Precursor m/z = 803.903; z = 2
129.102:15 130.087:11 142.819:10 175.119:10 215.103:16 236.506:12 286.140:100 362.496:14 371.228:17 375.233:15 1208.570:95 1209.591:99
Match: VDAIPEYSLDETVR (fairly high)
Molecular formula: C70H111N17O26 | Calculated mass: 1605.7886 Da | Share of listed intensity explained: 57% | Bonds covered: 5 of 13 | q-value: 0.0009 | Protein match: 26S proteasome subunit (PSA6, B8LCY9)
Peak labels:
175.119 y1
375.233 y3
1208.570 y10
215.103 b2
286.140 b3

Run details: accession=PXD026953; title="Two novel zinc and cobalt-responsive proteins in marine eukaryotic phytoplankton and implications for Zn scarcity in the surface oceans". The enzyme used for digestion was trypsin. Recorded on Q Exactive.